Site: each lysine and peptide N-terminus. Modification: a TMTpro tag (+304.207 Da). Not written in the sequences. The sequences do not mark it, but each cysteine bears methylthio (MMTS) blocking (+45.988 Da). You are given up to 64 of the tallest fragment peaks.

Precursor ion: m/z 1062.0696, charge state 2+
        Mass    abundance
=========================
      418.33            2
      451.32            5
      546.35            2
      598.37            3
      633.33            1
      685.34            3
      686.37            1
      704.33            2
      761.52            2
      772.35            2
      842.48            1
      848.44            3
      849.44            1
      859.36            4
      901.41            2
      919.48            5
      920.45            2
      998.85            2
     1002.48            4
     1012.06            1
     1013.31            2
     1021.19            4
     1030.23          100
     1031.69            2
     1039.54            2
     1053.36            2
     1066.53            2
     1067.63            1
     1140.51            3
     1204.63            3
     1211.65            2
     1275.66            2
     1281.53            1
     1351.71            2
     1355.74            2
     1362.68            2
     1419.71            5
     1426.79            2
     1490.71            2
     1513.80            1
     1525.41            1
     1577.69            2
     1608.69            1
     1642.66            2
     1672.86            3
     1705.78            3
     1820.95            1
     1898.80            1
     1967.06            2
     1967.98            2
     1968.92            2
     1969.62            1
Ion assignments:
  451.32 y1
  598.37 y2
  685.34 y3
  772.35 y4
  859.36 y5
  1204.63 y8
  1275.66 y9
  1419.71 y11
  1577.69 y13
  1705.78 y14
  418.33 b1
  546.35 b2
  633.33 b3
  704.33 b4
  761.52 b5
  848.44 b6
  919.48 b7
  1066.53 b8
  1351.71 b11
  1672.86 b14
  1039.54 y7-H2O
  901.41 b7-H2O
  849.44 b6 M+1
  920.45 b7 M+1
  1067.63 b8 M+1
Candidate sequences:
* LQSAGSAM[Oxidation]PTSSSFK | 0.99
Mods: oxidation on M8
Chemical formula: C79[13C]14H153N19[15N]4O30S
Error: +1.0 ppm
Bond coverage: 13 of 14
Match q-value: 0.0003
Taxon: Homo sapiens
Precursor neutral mass: 2122.125 Da
Residues whose order the peaks leave open: P9-T10

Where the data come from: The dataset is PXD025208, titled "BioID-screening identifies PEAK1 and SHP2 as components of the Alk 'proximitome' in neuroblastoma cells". Organism: Homo sapiens. The study used BioID proximity labelling to identify proteins near the receptor tyrosine kinase ALK in neuroblastoma cells. Cells expressing inducible ALK-BirA* fusions were stimulated with ALKAL ligands with or without the ALK inhibitor lorlatinib. Biotinylated proteins were pulled down and quantified by TMT multiplexing. Recorded for this sample: strain: neuroblastoma cell line expressing inducible ALK-BirA*; material: cells; extract: streptavidin pull-down of biotinylated proteins. Digestion of the proteins employed trypsin. Tandem mass spectra were obtained on Orbitrap Fusion Lumos by means of CID fragmentation. Fragment tolerance: 0.5 m/z.